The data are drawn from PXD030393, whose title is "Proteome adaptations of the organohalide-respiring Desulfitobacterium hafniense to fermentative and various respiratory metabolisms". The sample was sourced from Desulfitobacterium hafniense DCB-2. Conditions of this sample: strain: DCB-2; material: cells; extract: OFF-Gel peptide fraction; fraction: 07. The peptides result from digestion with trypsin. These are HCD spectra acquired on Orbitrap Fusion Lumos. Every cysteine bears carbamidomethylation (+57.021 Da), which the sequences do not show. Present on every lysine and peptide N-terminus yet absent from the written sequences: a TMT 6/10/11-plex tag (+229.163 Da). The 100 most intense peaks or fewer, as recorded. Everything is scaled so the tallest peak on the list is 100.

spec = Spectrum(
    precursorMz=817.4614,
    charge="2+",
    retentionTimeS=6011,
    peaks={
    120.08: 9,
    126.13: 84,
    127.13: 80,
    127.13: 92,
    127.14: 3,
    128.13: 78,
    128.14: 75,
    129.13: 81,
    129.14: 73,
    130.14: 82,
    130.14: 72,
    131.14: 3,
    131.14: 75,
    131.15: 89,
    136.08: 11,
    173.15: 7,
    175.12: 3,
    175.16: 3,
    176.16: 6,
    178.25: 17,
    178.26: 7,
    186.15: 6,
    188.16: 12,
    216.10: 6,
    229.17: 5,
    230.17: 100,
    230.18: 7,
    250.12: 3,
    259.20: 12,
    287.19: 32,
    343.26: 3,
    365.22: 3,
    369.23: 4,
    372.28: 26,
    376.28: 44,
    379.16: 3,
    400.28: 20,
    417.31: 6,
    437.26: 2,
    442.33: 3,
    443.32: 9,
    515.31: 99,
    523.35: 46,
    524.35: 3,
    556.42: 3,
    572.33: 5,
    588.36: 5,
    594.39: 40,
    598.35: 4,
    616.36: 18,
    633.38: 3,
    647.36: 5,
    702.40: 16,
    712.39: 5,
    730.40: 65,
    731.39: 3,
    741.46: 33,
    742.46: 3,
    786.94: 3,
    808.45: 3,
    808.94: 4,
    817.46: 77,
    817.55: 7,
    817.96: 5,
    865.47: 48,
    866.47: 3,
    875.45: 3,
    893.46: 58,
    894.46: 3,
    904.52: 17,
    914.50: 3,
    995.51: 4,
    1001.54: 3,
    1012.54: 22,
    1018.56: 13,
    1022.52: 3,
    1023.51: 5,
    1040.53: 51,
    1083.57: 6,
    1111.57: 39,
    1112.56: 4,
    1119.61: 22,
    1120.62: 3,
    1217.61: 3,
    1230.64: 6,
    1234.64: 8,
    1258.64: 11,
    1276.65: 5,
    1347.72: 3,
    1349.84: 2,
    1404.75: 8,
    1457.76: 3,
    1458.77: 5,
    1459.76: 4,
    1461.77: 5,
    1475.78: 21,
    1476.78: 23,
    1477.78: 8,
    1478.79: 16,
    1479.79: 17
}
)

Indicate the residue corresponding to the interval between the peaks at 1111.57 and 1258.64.
With a residue mass of 147.07, phenylalanine (F) matches the gap of 147.07.

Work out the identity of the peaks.
y1 (376.28) | y2 (523.35) | y3 (594.39) | y4 (741.46) | y5 (904.52) | y6 (1018.56) | y7 (1119.61) | y8 (1234.64) | y9 (1347.72) | b1 (287.19) | b2 (400.28) | b3 (515.31) | b4 (616.36) | b5 (730.40) | b6 (893.46) | b7 (1040.53) | b8 (1111.57) | b9 (1258.64) | y6-NH3 (1001.54) | y8-NH3 (1217.61) | b4-H2O (598.35) | b5-H2O (712.39) | b6-H2O (875.45) | b7-H2O (1022.52) | b7-NH3 (1023.51) | a1 (259.20) | a2 (372.28) | a4 (588.36) | a5 (702.40) | a6 (865.47) | a7 (1012.54) | a8 (1083.57) | a9 (1230.64) | precursor-H2O²⁺ (808.45) | precursor-NH3²⁺ (808.94) | precursor²⁺ (817.46) | internal-TN (216.10) | internal-TNY (379.16) | Imm-F (120.08) | Imm-Y (136.08) | cleaved tag (230.17) | reporter ion (126.13) | reporter ion (127.13) | reporter ion (127.13) | reporter ion (127.14) | reporter ion (128.13) | reporter ion (128.14) | reporter ion (129.13) | reporter ion (129.14) | reporter ion (130.14) | reporter ion (130.14) | reporter ion (131.14) | reporter ion (131.14) | reporter ion (131.15) | y2 M+1 (524.35) | y4 M+1 (742.46) | precursor²⁺ M+1 (817.96) | a6 M+1 (866.47) | b6 M+1 (894.46) | b8 M+1 (1112.56) | y7 M+1 (1120.62)

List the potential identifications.
GLDTNYFAFK (0.99)

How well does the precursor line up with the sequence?
We calculate m/z 817.4531, so the error is +10.1 ppm.